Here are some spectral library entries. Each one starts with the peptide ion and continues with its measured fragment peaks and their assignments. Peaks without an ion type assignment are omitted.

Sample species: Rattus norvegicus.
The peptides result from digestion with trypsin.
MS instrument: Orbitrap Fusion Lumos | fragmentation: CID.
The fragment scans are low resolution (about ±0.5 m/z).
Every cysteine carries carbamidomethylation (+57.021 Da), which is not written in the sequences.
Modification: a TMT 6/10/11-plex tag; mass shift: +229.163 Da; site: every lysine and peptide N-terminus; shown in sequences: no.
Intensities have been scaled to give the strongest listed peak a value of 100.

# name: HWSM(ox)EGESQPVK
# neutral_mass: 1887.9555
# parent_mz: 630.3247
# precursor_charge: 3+
> [286.8, 12%] (y3++)
> [376.3, 11%] (y1+)
> [377.3, 2%] (y1+ isotope)
> [475.4, 6%] (y2+)
> [551.9, 33%] (y8++ or b7++)
> [553.2, 3%] (b2+)
> [572.4, 91%] (y3+)
> [573.4, 27%] (y3+ isotope)
> [586.4, 9%] (b8-H2O++)
> [595.1, 15%] (b8++)
> [612.4, 3%] (a3+)
> [650.2, 33%] (b9-H2O++)
> [659.5, 100%] (b9++)
> [683.4, 2%] (y4-NH3+)
> [700.4, 4%] (y4+)
> [701.4, 2%] (y4+ isotope)
> [708.0, 4%] (b10++)
> [757.5, 7%] (b11++)
> [1189.5, 2%] (b8+)
> [1190.6, 2%] (b8+ isotope)
> [1317.6, 5%] (b9+)
> [1318.6, 3%] (b9+ isotope)
END
Certainty: firm

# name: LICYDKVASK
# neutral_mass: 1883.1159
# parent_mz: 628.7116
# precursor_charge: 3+
> [315.2, 3%] (a1+)
> [343.3, 8%] (b1+)
> [376.3, 4%] (y1+)
> [456.3, 5%] (b2+)
> [457.3, 2%] (b2+ isotope)
> [463.3, 5%] (y2+)
> [495.9, 100%] (y5++)
> [534.3, 10%] (y3+)
> [535.3, 2%] (y3+ isotope)
> [553.3, 3%] (y6++)
> [622.9, 9%] (parent-H2O+++)
> [634.8, 2%] (y7++)
> [676.1, 10%] (b7++)
> [711.6, 9%] (b8++)
> [715.0, 16%] (y8++)
> [771.6, 30%] (y9++)
> [894.4, 33%] (b5+)
> [895.5, 14%] (b5+ isotope)
END
Certainty: firm

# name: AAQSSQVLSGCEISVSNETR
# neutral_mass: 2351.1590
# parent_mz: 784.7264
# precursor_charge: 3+
> [276.2, 9%] (y2+)
> [405.2, 4%] (y3+)
> [451.3, 19%] (b7++)
> [500.3, 7%] (b3+)
> [508.0, 11%] (b8++)
> [519.3, 32%] (y4+)
> [520.3, 8%] (y4+ isotope)
> [551.5, 12%] (b9++)
> [571.1, 12%] (b10-H2O++)
> [606.3, 100%] (y5+)
> [607.3, 23%] (y5+ isotope)
> [660.1, 20%] (b11++)
> [670.0, 9%] (y12++)
> [674.3, 4%] (b5+)
> [705.4, 21%] (y6+)
> [706.4, 8%] (y6+ isotope)
> [715.5, 7%] (b12-H2O++)
> [724.5, 38%] (b12++)
> [726.5, 6%] (y13++)
> [767.1, 21%] (y14-H2O++)
> [775.7, 13%] (y14++)
> [792.4, 33%] (y7+)
> [793.4, 9%] (y7+ isotope)
> [802.4, 16%] (b6+)
> [803.5, 5%] (b6+ isotope)
> [815.6, 39%] (b14-H2O++)
> [824.6, 24%] (b14++)
> [864.9, 65%] (b15-H2O++)
> [874.1, 11%] (b15++)
> [901.5, 33%] (b7+)
> [902.5, 8%] (b7+ isotope)
> [905.5, 17%] (y8+)
> [906.5, 5%] (y8+ isotope)
> [917.7, 38%] (b16++)
> [1014.6, 52%] (b8+)
> [1015.5, 17%] (b8+ isotope)
> [1039.3, 37%] (b18++)
> [1089.8, 18%] (b19++)
> [1101.7, 14%] (b9+)
> [1158.7, 7%] (b10+)
> [1251.6, 4%] (y11+)
> [1338.6, 8%] (y12+)
END
Certainty: firm

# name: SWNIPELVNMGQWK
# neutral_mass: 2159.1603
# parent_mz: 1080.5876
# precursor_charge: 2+
> [376.4, 6%] (y1+)
> [503.3, 4%] (b2+)
> [562.4, 6%] (y2+)
> [589.3, 5%] (a3+)
> [617.3, 38%] (b3+)
> [702.5, 19%] (a4+)
> [729.5, 4%] (y4-H2O+)
> [730.4, 41%] (b4+)
> [731.4, 3%] (b4+ isotope)
> [747.4, 9%] (y4+)
> [878.5, 4%] (y5+)
> [956.5, 7%] (b6+)
> [992.6, 20%] (y6+)
> [993.6, 4%] (y6+ isotope)
> [1041.6, 4%] (a7+)
> [1071.9, 19%] (parent-H2O++)
> [1091.7, 8%] (y7+)
> [1168.7, 12%] (b8+)
> [1204.7, 8%] (y8+)
> [1282.7, 6%] (b9+)
> [1333.8, 4%] (y9+)
> [1412.9, 5%] (y10-H2O+)
> [1413.7, 10%] (b10+)
> [1430.9, 100%] (y10+)
> [1544.0, 6%] (y11+)
> [1599.0, 5%] (b12+)
> [1658.0, 4%] (y12+)
END
Certainty: firm